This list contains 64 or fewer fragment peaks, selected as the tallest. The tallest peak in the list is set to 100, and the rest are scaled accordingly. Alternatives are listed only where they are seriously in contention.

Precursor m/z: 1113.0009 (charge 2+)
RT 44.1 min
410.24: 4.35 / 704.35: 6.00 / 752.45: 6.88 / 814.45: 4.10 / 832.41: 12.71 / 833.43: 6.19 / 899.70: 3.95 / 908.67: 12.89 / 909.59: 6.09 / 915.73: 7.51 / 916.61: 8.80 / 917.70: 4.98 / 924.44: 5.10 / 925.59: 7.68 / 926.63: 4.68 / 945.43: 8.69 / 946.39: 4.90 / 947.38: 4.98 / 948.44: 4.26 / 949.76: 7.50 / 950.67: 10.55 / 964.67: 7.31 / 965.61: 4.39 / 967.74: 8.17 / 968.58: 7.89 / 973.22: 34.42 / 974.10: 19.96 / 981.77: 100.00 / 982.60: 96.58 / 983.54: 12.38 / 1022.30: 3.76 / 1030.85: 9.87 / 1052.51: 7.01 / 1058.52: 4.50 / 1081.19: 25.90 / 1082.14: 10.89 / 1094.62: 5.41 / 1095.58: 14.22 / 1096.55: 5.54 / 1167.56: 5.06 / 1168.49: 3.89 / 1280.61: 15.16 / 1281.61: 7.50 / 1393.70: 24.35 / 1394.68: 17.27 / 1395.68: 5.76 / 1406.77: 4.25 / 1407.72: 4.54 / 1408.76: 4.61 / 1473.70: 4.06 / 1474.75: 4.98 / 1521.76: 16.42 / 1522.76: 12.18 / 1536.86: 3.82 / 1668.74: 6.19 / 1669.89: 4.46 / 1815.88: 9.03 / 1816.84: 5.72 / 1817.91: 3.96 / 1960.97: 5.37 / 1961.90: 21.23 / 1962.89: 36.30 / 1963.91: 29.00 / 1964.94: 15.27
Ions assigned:
m/z 981.77: b16++
m/z 1962.89: b16+
m/z 973.22: b16-H2O++
m/z 1963.91: b16+ isotope
m/z 1393.70: b12+
m/z 1394.68: b12+ isotope
m/z 1521.76: b13+
m/z 1280.61: b11+
m/z 908.67: b15++
m/z 832.41: y6+
m/z 1522.76: b13+ isotope
m/z 1815.88: b15+
m/z 945.43: y7+
m/z 1281.61: b11+ isotope
m/z 1052.51: b9+
m/z 752.45: b6+
m/z 833.43: y6+ isotope
m/z 1668.74: b14+
m/z 704.35: y5+
m/z 1816.84: b15+ isotope
m/z 924.44: b8+
m/z 1167.56: b10+
m/z 946.39: y7+ isotope
m/z 1058.52: y8+
m/z 1669.89: b14+ isotope
m/z 410.24: y3+
m/z 814.45: y6-H2O+
m/z 1473.70: y12+
m/z 1168.49: b10+ isotope
Sequences that fit:
1. HLPQEFGDQDILQM[+15.9949]FM[+15.9949]PF (confidence 50%)
2. HLPQEFGDQDLLQM[+15.9949]FM[+15.9949]PF (confidence 50%)
Mass alone cannot separate the I and L versions.

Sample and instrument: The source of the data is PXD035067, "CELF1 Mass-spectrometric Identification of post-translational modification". The sample under study is from Homo sapiens. The sample: strain: MCF-10A; material: cells, GFP-CELF1 immunoprecipitate gel band; genotype: overexpression of GFP-tagged wild-type CELF1; extract: chymotrypsin digest. Enzyme used for proteolysis: chymotrypsin. Fragmentation was carried out by CID, with Orbitrap Fusion Lumos as the instrument. Fragments were measured at unit resolution, so match them within 0.5 m/z.